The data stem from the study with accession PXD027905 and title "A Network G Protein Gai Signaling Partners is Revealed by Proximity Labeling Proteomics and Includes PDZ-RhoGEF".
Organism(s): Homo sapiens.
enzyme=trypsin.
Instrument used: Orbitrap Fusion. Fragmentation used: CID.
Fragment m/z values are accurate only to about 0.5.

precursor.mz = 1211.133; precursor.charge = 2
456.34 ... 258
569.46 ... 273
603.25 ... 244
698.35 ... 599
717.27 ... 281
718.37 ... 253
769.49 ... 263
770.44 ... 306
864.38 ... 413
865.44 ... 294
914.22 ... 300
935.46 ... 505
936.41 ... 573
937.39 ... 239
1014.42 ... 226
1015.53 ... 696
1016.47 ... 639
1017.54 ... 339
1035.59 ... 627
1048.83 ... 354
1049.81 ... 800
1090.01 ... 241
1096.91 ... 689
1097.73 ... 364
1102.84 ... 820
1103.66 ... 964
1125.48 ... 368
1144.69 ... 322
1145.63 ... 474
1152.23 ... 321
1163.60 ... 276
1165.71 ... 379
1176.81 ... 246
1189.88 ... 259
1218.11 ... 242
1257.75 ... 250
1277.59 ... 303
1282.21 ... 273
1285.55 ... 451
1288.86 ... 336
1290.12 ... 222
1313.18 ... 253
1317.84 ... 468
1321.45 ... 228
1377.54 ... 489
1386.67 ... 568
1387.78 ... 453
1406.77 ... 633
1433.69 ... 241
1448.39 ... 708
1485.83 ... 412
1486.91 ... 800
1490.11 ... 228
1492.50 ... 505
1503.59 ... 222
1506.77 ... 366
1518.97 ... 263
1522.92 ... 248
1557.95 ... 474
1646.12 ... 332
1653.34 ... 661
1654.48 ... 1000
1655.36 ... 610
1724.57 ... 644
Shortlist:
1) (tmt)-LLLEAMDELEVAFN(deam)NTNVR [70%]
2) (tmt)-LLLEAMDELEVAFNN(deam)TNVR [5%]
3) (tmt)-LLLEAMDELEVAFNNTN(deam)VR [5%]
The doubt is over which residue is modified.
Measured neutral mass: 2420.251 Da
Labelled peaks (first sequence):
ion	m/z
b2	456.34
b3	569.46
y5	603.25
b4	698.35
b5	769.49
y8	936.41
y8+i	937.39
b7	1015.53
y9	1035.59
b8	1144.69
b9	1257.75
y11	1277.59
b10	1386.67
b10+i	1387.78
y12	1406.77
b11	1485.83
y13-H2O	1503.59